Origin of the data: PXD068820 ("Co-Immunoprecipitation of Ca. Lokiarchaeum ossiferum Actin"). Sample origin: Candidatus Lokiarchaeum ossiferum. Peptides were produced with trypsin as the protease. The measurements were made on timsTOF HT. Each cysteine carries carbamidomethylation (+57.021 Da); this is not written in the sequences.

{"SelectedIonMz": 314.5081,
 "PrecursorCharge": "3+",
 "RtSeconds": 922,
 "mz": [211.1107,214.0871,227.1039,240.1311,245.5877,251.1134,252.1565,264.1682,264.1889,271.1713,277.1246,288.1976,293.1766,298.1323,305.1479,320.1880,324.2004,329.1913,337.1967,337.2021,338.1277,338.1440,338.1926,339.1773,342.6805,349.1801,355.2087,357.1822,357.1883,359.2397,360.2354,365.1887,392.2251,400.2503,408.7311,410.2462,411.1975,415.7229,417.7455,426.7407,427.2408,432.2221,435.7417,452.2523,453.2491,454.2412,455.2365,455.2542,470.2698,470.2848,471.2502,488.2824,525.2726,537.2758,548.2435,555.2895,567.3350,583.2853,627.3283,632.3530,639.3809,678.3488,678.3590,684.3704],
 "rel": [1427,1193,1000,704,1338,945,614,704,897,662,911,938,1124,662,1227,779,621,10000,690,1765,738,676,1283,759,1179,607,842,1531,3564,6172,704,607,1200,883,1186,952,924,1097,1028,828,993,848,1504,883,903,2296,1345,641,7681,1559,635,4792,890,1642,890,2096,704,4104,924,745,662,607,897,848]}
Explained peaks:
359.2397 → y3 +AIR
488.2824 → y4 +E
293.1766 → y5++ +P
435.7417 → y7++ +RE
357.1883 → b3 +ARE
454.2412 → b4 +P
583.2853 → b5 +E
470.2698 → y4-H2O
471.2502 → y4-NH3
349.1801 → y6-NH3++
426.7407 → y7-H2O++
339.1773 → b3-H2O
329.1913 → a3
555.2895 → a5
227.1039 → internal EP
Match: AREPEAIR (prob. 95%)
Modified residues: none
Elemental formula: C39H68N14O13
Calculated mass: 940.5090 Da
Precursor mass error: -7.0 ppm
Bonds covered: 4 of 7
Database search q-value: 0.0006